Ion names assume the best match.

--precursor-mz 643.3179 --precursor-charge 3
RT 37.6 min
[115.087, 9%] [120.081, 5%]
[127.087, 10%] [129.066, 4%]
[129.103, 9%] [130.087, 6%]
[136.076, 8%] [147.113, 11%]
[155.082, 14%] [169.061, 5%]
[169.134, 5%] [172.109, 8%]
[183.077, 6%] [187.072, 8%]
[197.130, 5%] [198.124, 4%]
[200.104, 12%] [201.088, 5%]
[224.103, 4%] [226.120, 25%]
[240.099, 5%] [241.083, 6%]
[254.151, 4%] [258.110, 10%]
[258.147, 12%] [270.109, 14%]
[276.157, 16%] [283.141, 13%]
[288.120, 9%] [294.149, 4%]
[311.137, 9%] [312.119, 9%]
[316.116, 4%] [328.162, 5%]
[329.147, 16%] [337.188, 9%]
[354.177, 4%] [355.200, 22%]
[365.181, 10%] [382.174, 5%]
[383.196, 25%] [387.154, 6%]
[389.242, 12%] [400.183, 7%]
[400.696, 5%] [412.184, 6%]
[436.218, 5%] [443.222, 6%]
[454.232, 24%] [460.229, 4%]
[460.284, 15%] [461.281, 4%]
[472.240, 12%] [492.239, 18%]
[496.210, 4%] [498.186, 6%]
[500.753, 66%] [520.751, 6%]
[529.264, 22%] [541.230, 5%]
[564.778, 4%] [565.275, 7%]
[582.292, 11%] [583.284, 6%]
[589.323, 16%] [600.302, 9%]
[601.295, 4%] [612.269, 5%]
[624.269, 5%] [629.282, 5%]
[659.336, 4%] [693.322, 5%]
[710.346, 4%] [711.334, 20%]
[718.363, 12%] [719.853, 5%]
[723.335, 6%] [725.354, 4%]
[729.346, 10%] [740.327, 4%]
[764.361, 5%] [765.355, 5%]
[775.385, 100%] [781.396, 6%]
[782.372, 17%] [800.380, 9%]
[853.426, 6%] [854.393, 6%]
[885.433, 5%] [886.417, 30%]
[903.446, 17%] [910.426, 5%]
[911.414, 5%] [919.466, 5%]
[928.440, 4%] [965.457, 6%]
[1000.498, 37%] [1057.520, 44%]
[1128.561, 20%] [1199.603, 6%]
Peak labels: 147.113 y1, 276.157 y2, 389.242 y3, 589.323 y5, 718.363 y6, 775.385 y7, 903.446 y8, 1000.498 y9, 500.753 y9++, 1057.520 y10, 529.264 y10++, 1128.561 y11, 564.778 y11++, 1199.603 y12, 187.072 b2, 288.120 b3, 472.240 b5, 600.302 b6, 729.346 b7, 800.380 b8, 928.440 b10, 129.103 y1-H2O, 130.087 y1-NH3, 258.147 y2-H2O, 885.433 y8-H2O, 886.417 y8-NH3, 443.222 y8-H2O++, 492.239 y9-NH3++, 520.751 y10-NH3++, 719.853 y14-H2O++, 169.061 b2-H2O, 270.109 b3-H2O, 383.196 b4-H2O, 454.232 b5-H2O, 582.292 b6-H2O, 711.334 b7-H2O, 782.372 b8-H2O, 854.393 b9-NH3, 910.426 b10-H2O, 911.414 b10-NH3, 127.087 int. GP-CO, 129.066 int. AG, 155.082 int. GP, 172.109 int. AQ-CO, 198.124 int. PQ-CO, 200.104 int. AQ, 201.088 int. Q[Deamidated]A, 226.120 int. PQ, 258.110 int. QQ[Deamidated], 283.141 int. GPQ, 316.116 int. GEE, 329.147 int. AQQ[Deamidated], 354.177 int. AGPQ, 387.154 int. GEEA, 400.183 int. AQQ[Deamidated]A, 412.184 int. PQGE, 541.230 int. PQGEE, 612.269 int. PQGEEA
Assignment: EGTLAQQ[Deamidated]AAGPQGEEALEK
Match confidence: likely, 80%
Could also be: EGTLAQ[Deamidated]QAAGPQGEEALEK (long shot, 20%)
These differ only in where the modification sits.
Organism: Homo sapiens

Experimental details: The sample comes from Homo sapiens. The digest was prepared with trypsin. Fragmentation was done with HCD.